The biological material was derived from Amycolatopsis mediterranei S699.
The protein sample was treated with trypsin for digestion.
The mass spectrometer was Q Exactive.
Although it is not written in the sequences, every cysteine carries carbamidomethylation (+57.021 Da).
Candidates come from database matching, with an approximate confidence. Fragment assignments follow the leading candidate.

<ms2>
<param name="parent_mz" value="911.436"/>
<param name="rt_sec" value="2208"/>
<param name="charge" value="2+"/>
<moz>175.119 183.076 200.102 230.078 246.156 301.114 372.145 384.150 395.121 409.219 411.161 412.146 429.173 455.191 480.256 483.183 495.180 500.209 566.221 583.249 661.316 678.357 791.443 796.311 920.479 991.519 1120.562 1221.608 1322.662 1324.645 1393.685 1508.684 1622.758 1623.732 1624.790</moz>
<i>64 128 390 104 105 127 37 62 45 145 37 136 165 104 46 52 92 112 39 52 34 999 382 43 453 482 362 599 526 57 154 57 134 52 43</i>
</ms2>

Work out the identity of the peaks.
175.119 -> y1; 183.076 -> b2-17; 200.102 -> b2; 230.078 -> int. ND; 246.156 -> y2; 301.114 -> int. NDA; 409.219 -> y3; 411.161 -> b4-18; 412.146 -> b4-17; 429.173 -> b4; 480.256 -> y4; 483.183 -> b5-17; 500.209 -> b5; 583.249 -> b6-18; 678.357 -> y6; 791.443 -> y7; 920.479 -> y8; 991.519 -> y9; 1120.562 -> y10; 1221.608 -> y11; 1322.662 -> y12; 1393.685 -> y13; 1622.758 -> y15

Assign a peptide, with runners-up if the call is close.
AQNDATTEAELPTAYAR (confident)